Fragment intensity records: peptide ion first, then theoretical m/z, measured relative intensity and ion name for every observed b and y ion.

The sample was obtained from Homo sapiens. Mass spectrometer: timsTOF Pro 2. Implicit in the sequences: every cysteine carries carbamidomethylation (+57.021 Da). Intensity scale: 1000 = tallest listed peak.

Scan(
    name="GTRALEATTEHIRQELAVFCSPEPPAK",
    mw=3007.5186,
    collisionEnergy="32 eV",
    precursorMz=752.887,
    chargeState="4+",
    msms={315.203: (393, "y3"), 319.679: (444, "y6^2"), 412.255: (252, "y4"), 443.210: (532, "y8^2"), 451.241: (386, "b9^2"), 516.745: (417, "y9^2"), 566.279: (372, "y10^2"), 584.291: (433, "b11^2"), 601.797: (208, "y11^2"), 638.351: (546, "y6"), 718.884: (512, "b13^2"), 725.383: (860, "y7"), 847.434: (481, "b15^2"), 885.413: (679, "y8"), 903.977: (38, "b16^2"), 921.483: (478, "y16^2"), 939.495: (1000, "b17^2"), 989.029: (724, "b18^2"), 990.012: (324, "y17^2"), 1030.516: (113, "b10"), 1032.482: (317, "y9"), 1054.533: (208, "y18^2"), 1062.563: (802, "b19^2"), 1131.550: (252, "y10"), 1142.579: (235, "b20^2"), 1155.581: (256, "y20^2"), 1186.095: (334, "b21^2"), 1299.142: (263, "b23^2")}
)

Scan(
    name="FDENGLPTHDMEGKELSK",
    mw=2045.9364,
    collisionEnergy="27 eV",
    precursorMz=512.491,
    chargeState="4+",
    msms={234.145: (1000, "y2"), 263.103: (722, "b2"), 331.198: (910, "y6^2"), 392.145: (511, "b3"), 461.239: (631, "y8^2"), 476.271: (872, "y4"), 506.188: (549, "b4"), 587.282: (917, "y10^2"), 637.806: (955, "y11^2"), 661.388: (534, "y6"), 686.332: (993, "y12^2"), 742.874: (677, "y13^2"), 771.385: (752, "y14^2"), 790.430: (857, "y7"), 828.406: (534, "y15^2"), 921.471: (165, "y8"), 1036.498: (195, "y9"), 1371.657: (504, "y12")}
)

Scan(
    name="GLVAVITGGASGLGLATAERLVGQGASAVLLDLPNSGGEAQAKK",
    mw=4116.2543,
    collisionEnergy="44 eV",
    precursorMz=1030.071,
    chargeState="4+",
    msms={270.181: (70, "b3"), 341.218: (567, "b4"), 346.245: (291, "y3"), 440.287: (1000, "b5"), 545.341: (174, "y5"), 553.371: (769, "b6"), 600.323: (159, "y12^2"), 654.419: (204, "b7"), 657.836: (296, "y13^2"), 674.383: (254, "y6"), 711.440: (216, "b8"), 714.378: (206, "y14^2"), 731.405: (241, "y7"), 768.461: (147, "b9"), 770.920: (221, "y15^2"), 788.426: (122, "y8"), 820.454: (236, "y16^2"), 839.499: (129, "b10"), 875.458: (219, "y9"), 898.007: (291, "b20^2"), 899.489: (249, "y18^2"), 926.531: (184, "b11"), 935.007: (147, "y19^2"), 1056.058: (204, "y22^2"), 1086.554: (378, "y11"), 1096.624: (187, "b24^2"), 1096.636: (241, "b13"), 1105.592: (182, "y23^2"), 1153.658: (139, "b14"), 1199.638: (154, "y12"), 1239.687: (254, "b28^2"), 1240.185: (80, "y25^2"), 1314.665: (149, "y13"), 1345.764: (22, "b30^2"), 1390.749: (174, "y28^2"), 1427.749: (184, "y14"), 1459.819: (104, "b32^2"), 1540.833: (119, "y15")}
)

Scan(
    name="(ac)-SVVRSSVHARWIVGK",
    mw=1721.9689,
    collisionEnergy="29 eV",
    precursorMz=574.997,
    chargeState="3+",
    msms={415.256: (931, "y7^2"), 447.743: (56, "b8^2"), 483.785: (688, "y8^2"), 484.288: (763, "b4"), 533.319: (1000, "y9^2"), 561.312: (556, "b10^2"), 576.835: (494, "y10^2"), 654.352: (625, "b11^2"), 658.352: (494, "b6"), 698.402: (444, "y12^2"), 710.894: (712, "b12^2"), 747.936: (531, "y13^2"), 757.420: (500, "b7"), 760.428: (781, "b13^2"), 788.939: (725, "b14^2"), 829.504: (369, "y7"), 966.563: (281, "y8"), 1065.632: (625, "y9")}
)